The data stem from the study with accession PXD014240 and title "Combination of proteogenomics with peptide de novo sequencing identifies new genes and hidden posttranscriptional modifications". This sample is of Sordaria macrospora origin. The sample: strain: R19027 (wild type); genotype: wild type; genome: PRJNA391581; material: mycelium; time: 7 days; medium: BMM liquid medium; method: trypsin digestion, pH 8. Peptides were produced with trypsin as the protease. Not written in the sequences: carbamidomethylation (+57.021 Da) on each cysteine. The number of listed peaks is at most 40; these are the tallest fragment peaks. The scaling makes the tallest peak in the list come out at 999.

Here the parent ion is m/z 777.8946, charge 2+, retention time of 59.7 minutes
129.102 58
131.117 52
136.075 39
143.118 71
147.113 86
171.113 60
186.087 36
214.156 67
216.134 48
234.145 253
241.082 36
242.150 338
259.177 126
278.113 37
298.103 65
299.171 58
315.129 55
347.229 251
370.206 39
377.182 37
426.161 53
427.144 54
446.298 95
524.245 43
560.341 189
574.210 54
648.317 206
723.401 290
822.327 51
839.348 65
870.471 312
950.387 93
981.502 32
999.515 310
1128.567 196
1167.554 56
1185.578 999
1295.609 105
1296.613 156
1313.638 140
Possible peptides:
1. AGIQGEEFYNVLSK (confidence 99%)
Mods: none
Chemical formula: C70H107N17O23
Error: +1.3 ppm
Intensity explained: 84%
Cleavages seen: 11 of 13
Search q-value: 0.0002
Protein match: Flavodoxin-like domain-containing protein (SMACR_00501, A0A8S8ZX84)
Residues: 188-201
Protein's organism: Sordaria macrospora
Identified fragments: y1-H2O = 129.102 | Imm-Y = 136.075 | int(GI-CO) = 143.118 | y1 = 147.113 | int(GI) = 171.113 | int(QG) = 186.087 | a3 = 214.156 | y2-H2O = 216.134 | y2 = 234.145 | b3 = 242.150 | int(YN) = 278.113 | int(GIQ) = 299.171 | int(QGE) = 315.129 | y3 = 347.229 | b4 = 370.206 | int(YNV) = 377.182 | y4 = 446.298 | y5 = 560.341 | y11-H2O²⁺ = 648.317 | y6 = 723.401 | y7 = 870.471 | y8-H2O = 981.502 | y8 = 999.515 | y9 = 1128.567 | y10 = 1185.578 | y11-NH3 = 1296.613 | y11 = 1313.638